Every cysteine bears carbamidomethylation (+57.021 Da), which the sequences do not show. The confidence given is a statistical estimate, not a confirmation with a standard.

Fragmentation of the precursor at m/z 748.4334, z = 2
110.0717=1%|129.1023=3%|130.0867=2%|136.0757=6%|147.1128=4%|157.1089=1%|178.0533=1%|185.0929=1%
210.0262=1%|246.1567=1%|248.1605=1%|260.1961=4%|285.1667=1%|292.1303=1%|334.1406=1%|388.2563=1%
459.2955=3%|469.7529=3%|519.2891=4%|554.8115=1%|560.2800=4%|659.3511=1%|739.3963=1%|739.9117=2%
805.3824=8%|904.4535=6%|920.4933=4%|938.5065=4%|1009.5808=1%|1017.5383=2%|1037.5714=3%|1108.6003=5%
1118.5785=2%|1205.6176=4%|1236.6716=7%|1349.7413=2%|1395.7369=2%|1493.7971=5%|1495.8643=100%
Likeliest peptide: RQPAVAESVVAQIK
Reliability: 0.90
Modified residues: none
Elemental formula: C65H114N20O20
Calculated mass: 1494.8518 Da
Error: +0.3 ppm
Backbone bonds with an ion: 6 of 13
Measured neutral mass: 1494.852 Da
Residues the ladder does not order: R1-Q2, P3-V9
Fragment annotation: 129.1023 y(1)-H2O, 130.0867 y(1)-NH3, 147.1128 y(1), 260.1961 y(2), 285.1667 b(2), 388.2563 y(3), 459.2955 y(4), 469.7529 b(9)²⁺, 519.2891 b(10)²⁺, 554.8115 b(11)²⁺, 739.9117 precursor-NH3²⁺, 920.4933 b(9)-H2O, 938.5065 b(9), 1009.5808 a(10), 1037.5714 b(10), 1108.6003 b(11), 1236.6716 b(12), 1349.7413 b(13), 1495.8643 precursor

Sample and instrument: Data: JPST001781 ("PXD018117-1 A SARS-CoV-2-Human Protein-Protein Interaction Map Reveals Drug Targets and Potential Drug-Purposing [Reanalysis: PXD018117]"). enzyme=trypsin. Acquisition was done on Q Exactive Plus.